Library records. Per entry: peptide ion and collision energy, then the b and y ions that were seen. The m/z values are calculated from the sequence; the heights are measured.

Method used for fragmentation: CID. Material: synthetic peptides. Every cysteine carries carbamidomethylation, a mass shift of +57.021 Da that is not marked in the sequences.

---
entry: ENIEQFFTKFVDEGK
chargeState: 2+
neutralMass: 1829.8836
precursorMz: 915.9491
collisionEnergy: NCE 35
mz: [333.177, 357.177, 448.204, 486.219, 535.779, 547.272, 569.282, 609.314, 614.278, 673.343, 692.351, 694.341, 737.864, 749.864, 761.346, 794.406, 814.386, 822.436, 842.896, 851.428, 908.415, 923.483, 1009.463, 1070.552, 1137.557, 1217.620, 1284.626, 1345.679, 1383.694, 1474.721, 1498.721, 1587.805, 1627.764, 1684.785]
intensity: [44, 8, 47, 8, 2, 24, 3, 4, 9, 24, 2, 78, 43, 4, 15, 52, 1, 46, 5, 42, 88, 35, 14, 100, 8, 96, 21, 45, 36, 31, 83, 6, 23, 9]
ion: ["y3", "b3", "y4", "b4", "y9^2", "y5", "b9^2", "y10^2", "b5", "y11^2", "b11^2", "y6", "y12^2", "b12^2", "b6", "y13^2", "b13^2", "y7", "b14^2", "y14^2", "b7", "y8", "b8", "y9", "b9", "y10", "b10", "y11", "b11", "y12", "b12", "y13", "b13", "b14"]

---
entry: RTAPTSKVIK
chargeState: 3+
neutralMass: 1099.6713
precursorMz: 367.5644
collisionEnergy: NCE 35
mz: [129.582, 147.113, 213.627, 244.184, 258.156, 287.700, 329.193, 338.224, 359.265, 386.750, 421.248, 422.269, 426.246, 477.790, 487.360, 527.294, 574.392, 614.326, 675.440]
intensity: [29, 29, 14, 14, 7, 36, 79, 36, 100, 7, 21, 7, 21, 57, 36, 14, 29, 7, 7]
ion: ["b2^2", "y1", "b4^2", "y4^2", "b2", "y5^2", "b3", "y6^2", "y3", "y7^2", "b8^2", "y8^2", "b4", "b9^2", "y4", "b5", "y5", "b6", "y6"]

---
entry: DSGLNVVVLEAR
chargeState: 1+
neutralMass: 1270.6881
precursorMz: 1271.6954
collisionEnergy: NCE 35
mz: [586.283, 587.351, 685.352, 686.420, 784.420, 785.488, 897.504, 899.531, 1069.636, 1156.668]
intensity: [2, 1, 2, 1, 2, 2, 1, 2, 3, 100]
ion: ["b6", "y5", "b7", "y6", "b8", "y7", "b9", "y8", "y10", "y11"]